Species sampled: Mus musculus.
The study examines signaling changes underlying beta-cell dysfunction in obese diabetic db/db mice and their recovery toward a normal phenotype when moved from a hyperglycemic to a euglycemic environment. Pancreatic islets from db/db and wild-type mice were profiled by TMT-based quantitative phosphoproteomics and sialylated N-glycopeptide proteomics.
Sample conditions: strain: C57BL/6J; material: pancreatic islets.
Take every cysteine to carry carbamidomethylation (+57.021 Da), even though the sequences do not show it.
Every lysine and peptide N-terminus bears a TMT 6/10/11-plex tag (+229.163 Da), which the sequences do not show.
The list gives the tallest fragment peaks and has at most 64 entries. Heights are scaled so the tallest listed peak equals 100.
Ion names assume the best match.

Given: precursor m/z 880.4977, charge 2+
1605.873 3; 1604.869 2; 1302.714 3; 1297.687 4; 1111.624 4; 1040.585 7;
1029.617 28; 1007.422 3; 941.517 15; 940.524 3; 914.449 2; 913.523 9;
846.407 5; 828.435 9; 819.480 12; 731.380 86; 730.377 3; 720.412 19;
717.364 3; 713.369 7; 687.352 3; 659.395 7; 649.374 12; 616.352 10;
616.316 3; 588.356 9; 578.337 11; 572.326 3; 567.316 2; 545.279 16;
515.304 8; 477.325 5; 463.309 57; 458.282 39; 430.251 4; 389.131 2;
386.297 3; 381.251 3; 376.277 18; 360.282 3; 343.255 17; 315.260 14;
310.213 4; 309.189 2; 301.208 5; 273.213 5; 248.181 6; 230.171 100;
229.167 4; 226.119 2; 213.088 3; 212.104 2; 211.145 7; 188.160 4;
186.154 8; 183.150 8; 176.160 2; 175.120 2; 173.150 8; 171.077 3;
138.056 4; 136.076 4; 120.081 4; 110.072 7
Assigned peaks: 183.150 is int. PI-28 | 211.145 is int. PI | 213.088 is int. DP | 230.171 is intact tag | 310.213 is int. PIV | 315.260 is a1 | 343.255 is b1 | 376.277 is y1 | 381.251 is int. PIVA | 389.131 is int. N[Deamidated]GTD | 458.282 is b2 | 463.309 is y2 | 515.304 is b3 | 567.316 is int. PIVAAD | 578.337 is y3 | 588.356 is a4 | 616.352 is b4 | 649.374 is y4 | 713.369 is b5-18 | 720.412 is y5 | 731.380 is b5 | 819.480 is y6 | 828.435 is b6 | 913.523 is a7 | 941.517 is b7 | 1029.617 is y8 | 1040.585 is b8 | 1111.624 is b9 | 1297.687 is b11 | 1302.714 is y11
Peptide call: LN[Deamidated]GTDPIVAADSK
Confidence: high, 99%
Other possibilities: none found
Elemental formula: C71[13C]8H132N16[15N]2O26 | Error: +2.2 ppm | Backbone bonds with an ion: 12 of 12 | Source protein: Prolow-density lipoprotein receptor-related protein 1 (Lrp1, Q91ZX7) | Residues: 4075-4087 | Residues the ladder does not order: none